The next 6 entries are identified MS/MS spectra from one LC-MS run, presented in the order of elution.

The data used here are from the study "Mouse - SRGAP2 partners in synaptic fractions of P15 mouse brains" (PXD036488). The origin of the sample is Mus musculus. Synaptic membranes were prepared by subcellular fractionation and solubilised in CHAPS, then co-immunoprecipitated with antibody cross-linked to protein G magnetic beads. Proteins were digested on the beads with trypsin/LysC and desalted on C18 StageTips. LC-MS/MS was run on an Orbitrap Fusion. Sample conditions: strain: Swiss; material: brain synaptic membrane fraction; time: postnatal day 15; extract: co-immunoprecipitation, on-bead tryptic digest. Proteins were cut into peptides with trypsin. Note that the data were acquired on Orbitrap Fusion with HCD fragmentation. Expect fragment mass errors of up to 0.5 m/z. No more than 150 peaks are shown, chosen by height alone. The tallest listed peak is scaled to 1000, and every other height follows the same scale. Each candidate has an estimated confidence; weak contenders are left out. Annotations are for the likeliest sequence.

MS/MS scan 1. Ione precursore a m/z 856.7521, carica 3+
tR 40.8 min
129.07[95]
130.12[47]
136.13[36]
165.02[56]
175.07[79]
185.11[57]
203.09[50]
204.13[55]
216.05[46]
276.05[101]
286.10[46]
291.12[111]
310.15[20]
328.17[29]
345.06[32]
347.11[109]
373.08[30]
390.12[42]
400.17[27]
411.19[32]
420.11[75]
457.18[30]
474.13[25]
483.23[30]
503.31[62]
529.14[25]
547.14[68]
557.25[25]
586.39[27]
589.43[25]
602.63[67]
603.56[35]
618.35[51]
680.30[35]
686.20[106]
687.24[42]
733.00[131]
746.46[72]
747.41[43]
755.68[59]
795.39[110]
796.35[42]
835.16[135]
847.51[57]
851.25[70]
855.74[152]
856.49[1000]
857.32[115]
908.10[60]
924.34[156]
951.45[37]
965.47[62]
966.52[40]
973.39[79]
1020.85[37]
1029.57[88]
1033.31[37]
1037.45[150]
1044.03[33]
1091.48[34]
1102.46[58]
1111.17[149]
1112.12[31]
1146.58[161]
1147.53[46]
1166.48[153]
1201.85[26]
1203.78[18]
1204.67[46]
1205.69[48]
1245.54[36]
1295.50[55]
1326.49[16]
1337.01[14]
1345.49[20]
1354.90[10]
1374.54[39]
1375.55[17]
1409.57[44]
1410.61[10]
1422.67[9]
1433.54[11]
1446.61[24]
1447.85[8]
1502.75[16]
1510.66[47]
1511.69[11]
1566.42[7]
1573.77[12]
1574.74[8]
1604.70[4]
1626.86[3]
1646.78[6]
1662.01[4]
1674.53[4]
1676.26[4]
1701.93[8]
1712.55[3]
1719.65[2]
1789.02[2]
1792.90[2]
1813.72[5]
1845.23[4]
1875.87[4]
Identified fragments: y1+ at 175.07; y3+ at 390.12; y4+ at 503.31; y5+ at 618.35; y6+ at 746.46; y10+ at 1245.54; y11+ at 1374.54; y12+ at 1502.75; y13+ at 1573.77; y14+ at 1701.93; y14++ at 851.25; y15++ at 908.10; y16++ at 965.47; y17++ at 1029.57; y18++ at 1111.17; y19++ at 1146.58; b2+ at 276.05; b3+ at 347.11; b17++ at 1033.31; y3-NH3+ at 373.08; b12-H2O+ at 1433.54; imm. Y at 136.13; y6+ isotope at 747.41; y11+ isotope at 1375.55; y13+ isotope at 1574.74
Rank 1: M[+15.9949]QAYQDIKAKEEQELQDIQSR picked at isotope +1
Probability: 0.99

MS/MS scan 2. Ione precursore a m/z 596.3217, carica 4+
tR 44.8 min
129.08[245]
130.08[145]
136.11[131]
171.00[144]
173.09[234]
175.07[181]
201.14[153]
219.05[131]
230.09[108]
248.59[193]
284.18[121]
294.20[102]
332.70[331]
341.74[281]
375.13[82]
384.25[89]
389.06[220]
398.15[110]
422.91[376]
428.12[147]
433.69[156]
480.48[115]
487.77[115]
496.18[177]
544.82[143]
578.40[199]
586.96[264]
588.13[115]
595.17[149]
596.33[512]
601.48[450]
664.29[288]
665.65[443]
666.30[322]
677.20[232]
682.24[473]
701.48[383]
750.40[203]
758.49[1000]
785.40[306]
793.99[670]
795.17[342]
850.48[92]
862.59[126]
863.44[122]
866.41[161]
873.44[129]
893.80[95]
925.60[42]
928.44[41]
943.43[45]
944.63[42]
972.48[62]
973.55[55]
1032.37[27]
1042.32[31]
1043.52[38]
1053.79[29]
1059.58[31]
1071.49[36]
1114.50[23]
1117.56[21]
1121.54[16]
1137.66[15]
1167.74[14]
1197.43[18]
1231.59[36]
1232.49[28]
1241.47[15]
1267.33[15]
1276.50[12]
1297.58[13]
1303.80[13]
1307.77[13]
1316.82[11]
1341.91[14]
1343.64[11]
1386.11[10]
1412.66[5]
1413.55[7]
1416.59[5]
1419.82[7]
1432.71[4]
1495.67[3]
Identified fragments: y1+ at 175.07; y3++ at 201.14; y7++ at 422.91; y8++ at 480.48; y9++ at 544.82; y11++ at 665.65; y12++ at 701.48; y13++ at 758.49; y14++ at 793.99; y15++ at 850.48; y16++ at 893.80; y17++ at 943.43; b2+ at 294.20; b4+ at 496.18; b4++ at 248.59; b6+ at 682.24; b6++ at 341.74; b7++ at 398.15; b8+ at 866.41; b8++ at 433.69; y3-NH3+ at 384.25; y9-NH3+ at 1071.49; b6-H2O+ at 664.29; a1+ at 129.08; y10++ or y5+ at 601.48
Rank 1: RHSDVSLANAELEDSRISLLR picked at isotope +1
Probability: 0.99

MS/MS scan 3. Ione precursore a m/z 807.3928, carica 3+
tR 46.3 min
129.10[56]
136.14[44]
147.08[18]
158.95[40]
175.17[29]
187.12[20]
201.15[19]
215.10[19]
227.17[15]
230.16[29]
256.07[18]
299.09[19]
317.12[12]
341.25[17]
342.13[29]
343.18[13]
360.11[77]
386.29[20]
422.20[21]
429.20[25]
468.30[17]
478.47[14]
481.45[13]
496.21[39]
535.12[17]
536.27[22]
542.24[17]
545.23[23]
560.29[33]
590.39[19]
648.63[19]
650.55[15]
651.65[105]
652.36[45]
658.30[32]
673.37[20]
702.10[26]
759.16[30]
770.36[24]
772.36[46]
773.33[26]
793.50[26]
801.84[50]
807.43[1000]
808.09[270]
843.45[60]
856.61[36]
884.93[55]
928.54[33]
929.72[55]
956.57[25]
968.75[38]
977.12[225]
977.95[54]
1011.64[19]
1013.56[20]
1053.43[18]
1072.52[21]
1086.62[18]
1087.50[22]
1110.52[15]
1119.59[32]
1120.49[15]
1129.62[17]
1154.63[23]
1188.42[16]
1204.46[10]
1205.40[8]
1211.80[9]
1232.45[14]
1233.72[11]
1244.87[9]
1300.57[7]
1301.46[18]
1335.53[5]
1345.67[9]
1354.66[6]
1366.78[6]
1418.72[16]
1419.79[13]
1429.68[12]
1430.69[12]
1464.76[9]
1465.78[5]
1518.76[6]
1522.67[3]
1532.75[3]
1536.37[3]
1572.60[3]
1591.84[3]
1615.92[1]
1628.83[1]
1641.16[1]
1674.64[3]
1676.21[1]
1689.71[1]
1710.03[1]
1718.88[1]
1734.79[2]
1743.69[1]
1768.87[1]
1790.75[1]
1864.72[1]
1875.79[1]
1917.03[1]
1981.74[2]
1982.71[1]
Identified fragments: y1+ at 175.17; y4+ at 545.23; y5+ at 658.30; y6+ at 772.36; y7+ at 843.45; y7++ at 422.20; y8+ at 956.57; y9+ at 1119.59; y9++ at 560.29; y12+ at 1418.72; y13++ at 759.16; y15++ at 856.61; y16+ at 1768.87; y16++ at 884.93; y16+++ at 590.39; y17++ at 928.54; y18++ at 977.12; y19+++ at 702.10; b2+ at 158.95; b3+ at 230.16; b4+ at 317.12; b5+ at 468.30; b7+ at 652.36; b13+ at 1188.42; b14+ at 1301.46; b15+ at 1464.76; b19+ at 1875.79; b4-H2O+ at 299.09; b14++ or y18+++ at 651.65; imm. Y at 136.14; y6+ isotope at 773.33; y9+ isotope at 1120.49; y12+ isotope at 1419.79; b15+ isotope at 1465.78
Rank 1: TGASC[+47.9847]PSGGHVADIYLANINKQR
Probability: 0.90

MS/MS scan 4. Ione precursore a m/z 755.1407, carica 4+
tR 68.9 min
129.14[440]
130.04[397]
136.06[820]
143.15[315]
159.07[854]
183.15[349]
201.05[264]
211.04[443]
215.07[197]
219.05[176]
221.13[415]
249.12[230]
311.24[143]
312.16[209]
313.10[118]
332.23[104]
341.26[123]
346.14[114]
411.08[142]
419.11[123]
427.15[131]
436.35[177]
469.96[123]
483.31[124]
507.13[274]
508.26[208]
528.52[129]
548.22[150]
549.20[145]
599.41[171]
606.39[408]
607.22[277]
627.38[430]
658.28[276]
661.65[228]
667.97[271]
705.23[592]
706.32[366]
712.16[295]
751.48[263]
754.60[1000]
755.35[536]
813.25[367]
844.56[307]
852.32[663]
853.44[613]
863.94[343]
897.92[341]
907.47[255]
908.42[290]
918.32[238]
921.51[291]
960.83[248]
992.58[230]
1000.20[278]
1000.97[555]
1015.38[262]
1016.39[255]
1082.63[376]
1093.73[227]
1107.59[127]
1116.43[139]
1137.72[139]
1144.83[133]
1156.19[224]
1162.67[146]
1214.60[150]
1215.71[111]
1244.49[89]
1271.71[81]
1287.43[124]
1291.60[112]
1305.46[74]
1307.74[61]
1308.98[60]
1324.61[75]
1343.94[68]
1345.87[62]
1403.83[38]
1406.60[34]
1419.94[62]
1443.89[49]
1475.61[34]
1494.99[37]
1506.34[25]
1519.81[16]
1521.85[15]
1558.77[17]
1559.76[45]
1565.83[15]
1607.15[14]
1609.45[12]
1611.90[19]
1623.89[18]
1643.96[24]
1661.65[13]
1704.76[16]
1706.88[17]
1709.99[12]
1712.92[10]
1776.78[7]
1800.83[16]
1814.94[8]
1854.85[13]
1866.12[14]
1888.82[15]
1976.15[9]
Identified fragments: y4+ at 436.35; y5+ at 507.13; y6+ at 606.39; y7+ at 705.23; y8+ at 852.32; y9+ at 1015.38; y11++ at 658.28; y13+ at 1559.76; y15+ at 1800.83; b10+ at 1214.60; b15++ at 907.47; b16++ at 1000.97; y1-H2O+ at 129.14; b11-H2O+ at 1324.61; b7++ or y4-NH3+ at 419.11; imm. Y at 136.06; imm. W at 159.07; b10+ isotope at 1215.71
Rank 1: IRKPNDIETFKIEDNWYFVVADSSK picked at isotope +3
Probability: 0.95

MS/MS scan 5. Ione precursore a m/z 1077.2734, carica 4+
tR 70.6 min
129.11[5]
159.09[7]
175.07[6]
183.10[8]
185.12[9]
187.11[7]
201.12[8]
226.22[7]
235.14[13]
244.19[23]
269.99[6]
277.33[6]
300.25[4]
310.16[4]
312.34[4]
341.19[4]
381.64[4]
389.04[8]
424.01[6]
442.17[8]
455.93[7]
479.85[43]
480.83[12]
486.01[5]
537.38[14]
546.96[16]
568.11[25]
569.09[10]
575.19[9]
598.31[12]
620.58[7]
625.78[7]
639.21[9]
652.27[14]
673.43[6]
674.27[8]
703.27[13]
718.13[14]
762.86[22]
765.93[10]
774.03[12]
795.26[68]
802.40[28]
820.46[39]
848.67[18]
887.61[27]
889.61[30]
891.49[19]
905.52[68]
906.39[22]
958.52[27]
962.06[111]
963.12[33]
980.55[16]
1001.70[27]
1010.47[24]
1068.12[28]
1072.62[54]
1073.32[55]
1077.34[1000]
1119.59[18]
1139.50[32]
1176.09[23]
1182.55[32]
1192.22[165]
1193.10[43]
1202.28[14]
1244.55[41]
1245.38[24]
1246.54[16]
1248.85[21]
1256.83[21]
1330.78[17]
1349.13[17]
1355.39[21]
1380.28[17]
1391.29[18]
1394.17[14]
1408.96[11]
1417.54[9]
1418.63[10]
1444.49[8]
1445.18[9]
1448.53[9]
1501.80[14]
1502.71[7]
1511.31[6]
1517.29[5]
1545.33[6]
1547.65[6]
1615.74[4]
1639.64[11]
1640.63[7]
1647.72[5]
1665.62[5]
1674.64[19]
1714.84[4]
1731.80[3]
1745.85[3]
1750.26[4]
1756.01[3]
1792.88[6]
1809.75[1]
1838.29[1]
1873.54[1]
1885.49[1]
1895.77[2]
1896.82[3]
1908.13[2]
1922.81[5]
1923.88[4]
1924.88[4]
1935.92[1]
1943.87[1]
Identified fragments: y2+ at 244.19; y6+ at 703.27; y7+ at 802.40; y9+ at 958.52; y9++ at 479.85; y10+ at 1073.32; y10++ at 537.38; y12++ at 652.27; y13+ at 1418.63; y14++ at 774.03; y21++ at 1192.22; y21+++ at 795.26; y22++ at 1248.85; y24+++ at 889.61; y25++ at 1391.29; y31+++ at 1139.50; y32+++ at 1182.55; b4+ at 389.04; b5+ at 575.19; b14+ at 1639.64; b14++ at 820.46; b16+ at 1809.75; b16++ at 905.52; b17+ at 1922.81; b17++ at 962.06; b18++ at 1010.47; b23++ at 1330.78; b23+++ at 887.61; b24++ at 1380.28; b25++ at 1444.49; b26++ at 1501.80; b29++ at 1674.64; y1-H2O+ at 129.11; y2-H2O+ at 226.22; prec-H2O++++ at 1072.62; b14+ isotope at 1640.63; b17+ isotope at 1923.88
Rank 1: ASDDWWEGRHNGIDGLIPHQYIVVQDTEDGVVERSSPK picked at isotope +1
Probability: 0.99

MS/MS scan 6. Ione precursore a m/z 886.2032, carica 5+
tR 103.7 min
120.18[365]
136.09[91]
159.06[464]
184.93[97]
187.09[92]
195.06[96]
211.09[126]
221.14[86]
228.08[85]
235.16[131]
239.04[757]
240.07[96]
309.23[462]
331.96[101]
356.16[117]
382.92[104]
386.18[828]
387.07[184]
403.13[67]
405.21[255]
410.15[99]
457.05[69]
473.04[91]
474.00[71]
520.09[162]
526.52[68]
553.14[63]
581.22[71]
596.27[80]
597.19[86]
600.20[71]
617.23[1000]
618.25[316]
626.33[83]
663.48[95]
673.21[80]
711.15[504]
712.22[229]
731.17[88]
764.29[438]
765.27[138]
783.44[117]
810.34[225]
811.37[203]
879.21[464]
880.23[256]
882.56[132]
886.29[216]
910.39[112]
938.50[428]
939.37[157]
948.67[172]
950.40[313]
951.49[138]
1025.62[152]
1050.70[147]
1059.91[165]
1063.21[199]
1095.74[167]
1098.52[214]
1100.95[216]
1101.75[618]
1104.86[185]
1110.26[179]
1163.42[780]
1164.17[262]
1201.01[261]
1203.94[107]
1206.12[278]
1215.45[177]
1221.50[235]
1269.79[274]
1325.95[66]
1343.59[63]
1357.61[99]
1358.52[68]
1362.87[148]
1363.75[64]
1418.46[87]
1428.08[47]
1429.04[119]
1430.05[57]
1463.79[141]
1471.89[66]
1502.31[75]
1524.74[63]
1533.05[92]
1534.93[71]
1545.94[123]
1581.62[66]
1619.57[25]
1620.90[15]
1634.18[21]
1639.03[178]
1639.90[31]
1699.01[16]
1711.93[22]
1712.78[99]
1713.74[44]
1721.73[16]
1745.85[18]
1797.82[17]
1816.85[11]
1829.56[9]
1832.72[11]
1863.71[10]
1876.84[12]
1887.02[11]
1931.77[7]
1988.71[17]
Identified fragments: y3+ at 405.21; y4+ at 520.09; y5+ at 617.23; y5++ at 309.23; y6+ at 764.29; y6++ at 382.92; y7+ at 879.21; y8+ at 950.40; y23+++ at 948.67; y26+++ at 1063.21; y28+++ at 1163.42; y29+++ at 1206.12; b2+ at 239.04; b3+ at 386.18; b5+ at 596.27; b6+ at 711.15; b6++ at 356.16; b7+ at 810.34; b13+ at 1581.62; b27+++ at 1110.26; y5-NH3+ at 600.20; b2-H2O+ at 221.14; a2+ at 211.09; a8+ at 910.39; b8+ or b15++ at 938.50; b10-NH3+ or b30+++ at 1221.50; imm. Y at 136.09; imm. W at 159.06; b3+ isotope at 387.07; y5+ isotope at 618.25; b6+ isotope at 712.22; y6+ isotope at 765.27; y7+ isotope at 880.23; y8+ isotope at 951.49
Rank 1: THFPLDVQWNDLDYMDARRDFTFNQDSFADFPDMVR picked at isotope +2
Probability: 0.95